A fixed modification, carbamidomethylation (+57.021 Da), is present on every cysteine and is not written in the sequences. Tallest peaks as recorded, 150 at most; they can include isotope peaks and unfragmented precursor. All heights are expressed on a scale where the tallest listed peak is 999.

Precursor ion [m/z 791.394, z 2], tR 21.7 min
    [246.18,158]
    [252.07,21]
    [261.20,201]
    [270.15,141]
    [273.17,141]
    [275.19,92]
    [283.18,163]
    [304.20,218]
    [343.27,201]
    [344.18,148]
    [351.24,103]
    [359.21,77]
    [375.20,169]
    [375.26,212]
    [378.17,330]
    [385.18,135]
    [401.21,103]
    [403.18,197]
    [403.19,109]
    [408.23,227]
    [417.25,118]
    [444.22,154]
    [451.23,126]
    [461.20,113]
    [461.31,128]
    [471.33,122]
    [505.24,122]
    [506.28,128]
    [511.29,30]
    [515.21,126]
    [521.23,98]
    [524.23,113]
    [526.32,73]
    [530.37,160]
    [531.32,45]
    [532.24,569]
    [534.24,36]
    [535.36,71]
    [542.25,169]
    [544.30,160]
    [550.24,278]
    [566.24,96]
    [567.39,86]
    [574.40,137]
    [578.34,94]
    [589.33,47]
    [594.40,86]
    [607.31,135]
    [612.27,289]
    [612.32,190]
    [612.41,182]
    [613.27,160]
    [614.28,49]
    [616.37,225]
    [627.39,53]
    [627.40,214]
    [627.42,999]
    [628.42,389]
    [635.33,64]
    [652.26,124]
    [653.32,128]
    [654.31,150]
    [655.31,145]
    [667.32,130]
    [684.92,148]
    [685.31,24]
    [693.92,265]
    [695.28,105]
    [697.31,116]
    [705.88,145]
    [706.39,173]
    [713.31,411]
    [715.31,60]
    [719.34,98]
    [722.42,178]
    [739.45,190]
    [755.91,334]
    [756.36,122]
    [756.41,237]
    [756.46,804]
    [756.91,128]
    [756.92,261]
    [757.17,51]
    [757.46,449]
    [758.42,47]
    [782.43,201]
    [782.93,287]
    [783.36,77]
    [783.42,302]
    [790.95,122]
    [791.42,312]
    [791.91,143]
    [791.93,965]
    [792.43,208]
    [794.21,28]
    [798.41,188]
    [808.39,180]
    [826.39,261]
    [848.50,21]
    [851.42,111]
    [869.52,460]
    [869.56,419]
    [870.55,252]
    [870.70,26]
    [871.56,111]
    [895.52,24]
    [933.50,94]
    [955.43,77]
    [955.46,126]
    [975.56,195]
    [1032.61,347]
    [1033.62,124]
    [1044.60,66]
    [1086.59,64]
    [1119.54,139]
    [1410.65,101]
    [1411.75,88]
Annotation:
mz,ion
270.15,b3-H2O
304.20,y2
375.26,a4
385.18,b4-H2O
403.18,b4
417.25,y3
530.37,y4
531.32,y4 isotope
532.24,b5-H2O
550.24,b5
627.42,y5
628.42,y5 isotope
685.31,a6
695.28,b6-H2O
713.31,b6
739.45,y6-NH3
755.91,y12^2+
756.46,y6
782.43,parent-H2O^2+
808.39,b7-H2O
826.39,b7
869.52,y7
955.46,b8
1032.61,y8
1033.62,y8 isotope
Likeliest peptide: ATN[+0.9840]DFYLEPLIER - high
Formula: C72H108N16O24 | Monoisotopic mass: 1580.7722 Da | Explained intensity: 34% | Cleavages seen: 9 of 12 | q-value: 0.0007 | Protein match: Iron transport multicopper oxidase FET5 (FET5, P43561) | Location: 322-334 | Organism: Saccharomyces cerevisiae | Measured neutral mass: 1580.773 Da | Order not shown by the fragments: T2-D4, E12-R13

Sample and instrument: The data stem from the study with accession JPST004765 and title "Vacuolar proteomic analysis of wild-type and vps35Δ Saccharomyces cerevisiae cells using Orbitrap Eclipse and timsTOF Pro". The sample analysed here came from Saccharomyces cerevisiae. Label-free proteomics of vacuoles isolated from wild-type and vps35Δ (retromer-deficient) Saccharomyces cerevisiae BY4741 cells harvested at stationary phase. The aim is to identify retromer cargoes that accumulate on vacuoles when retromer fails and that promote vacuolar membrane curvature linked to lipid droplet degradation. Experimental condition: strain: BY4741; material: isolated vacuoles; genotype: vps35 deletion; time: stationary phase. Protein cleavage by trypsin. Fragments were measured at unit resolution, so match them within 0.5 m/z.